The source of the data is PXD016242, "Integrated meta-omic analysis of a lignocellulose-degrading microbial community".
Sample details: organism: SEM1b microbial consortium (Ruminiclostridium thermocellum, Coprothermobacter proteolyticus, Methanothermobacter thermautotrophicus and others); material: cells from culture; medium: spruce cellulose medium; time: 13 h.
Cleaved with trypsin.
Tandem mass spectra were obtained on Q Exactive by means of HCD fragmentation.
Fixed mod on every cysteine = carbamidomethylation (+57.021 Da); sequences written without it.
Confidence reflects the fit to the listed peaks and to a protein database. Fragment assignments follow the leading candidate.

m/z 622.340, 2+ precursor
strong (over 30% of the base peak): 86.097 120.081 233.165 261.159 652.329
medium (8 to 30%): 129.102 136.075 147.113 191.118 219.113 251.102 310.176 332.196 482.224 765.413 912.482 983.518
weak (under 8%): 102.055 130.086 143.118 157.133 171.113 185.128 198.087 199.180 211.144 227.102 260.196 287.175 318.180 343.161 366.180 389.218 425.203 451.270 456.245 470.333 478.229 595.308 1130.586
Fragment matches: imm. L/I = 86.10; imm. F = 120.08; y1-H2O = 129.10; y1-NH3 = 130.09; imm. Y = 136.08; internal-LG-CO = 143.12; y1 = 147.11; internal-LG = 171.11; internal-FA-CO = 191.12; internal-FA = 219.11; a2 = 233.17; b2 = 261.16; y2 = 310.18; internal-FLG = 318.18; b3 = 332.20; internal-GIGD = 343.16; internal-FAF = 366.18; internal-AFLG = 389.22; y3 = 425.20; y4 = 482.22; y5 = 595.31; y6 = 652.33; y7 = 765.41; y8 = 912.48; y9 = 983.52; y10 = 1130.59
Putative peptide: LFAFLGIGDYK
Posterior probability: 99%
PTMs: none; Theoretical neutral mass: 1242.6649 Da; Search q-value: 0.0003; Protein: CRISPR-associated protein, TM1812 family (Cthe_3215, A3DKD1); Residues: 5-15; Precursor neutral mass: 1242.665 Da